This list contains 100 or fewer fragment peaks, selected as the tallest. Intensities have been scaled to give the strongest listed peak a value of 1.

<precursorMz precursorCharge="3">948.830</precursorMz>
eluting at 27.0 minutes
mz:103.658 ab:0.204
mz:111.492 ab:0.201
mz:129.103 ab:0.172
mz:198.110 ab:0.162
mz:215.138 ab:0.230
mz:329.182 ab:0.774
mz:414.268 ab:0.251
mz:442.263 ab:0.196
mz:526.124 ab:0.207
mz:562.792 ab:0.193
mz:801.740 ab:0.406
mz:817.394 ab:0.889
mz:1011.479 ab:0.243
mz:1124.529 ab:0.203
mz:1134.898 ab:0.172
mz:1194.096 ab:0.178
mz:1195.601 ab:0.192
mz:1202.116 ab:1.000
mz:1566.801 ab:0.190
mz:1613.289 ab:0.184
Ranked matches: {"TLNIPEDKLNVNGGAIALGHPVGASGC(+71.04)R": "outside chance"}
Explained peaks:
817.394 y8
1011.479 y10
562.792 y11(2+)
1195.601 y12
1202.116 y24(2+)
215.138 b2
329.182 b3
442.263 b4
414.268 a4

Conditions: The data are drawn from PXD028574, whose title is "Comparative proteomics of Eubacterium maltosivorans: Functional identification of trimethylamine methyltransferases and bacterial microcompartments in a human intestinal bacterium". Material from Eubacterium maltosivorans was analysed. Cell pellets were sonicated, reduced (DTT), denatured (urea), alkylated (acrylamide), cleaned up by PAC on speedbeads, trypsin-digested overnight; peptides analysed by nanoLC-MS/MS on an Orbitrap Exploris 480. Experimental condition: material: cells; medium: basal medium with 2.5 g/L peptone and 2.5 g/L yeast extract; time: late exponential phase. Protein cleavage by trypsin. The instrument in this experiment was Orbitrap Exploris 480; ions were fragmented by HCD.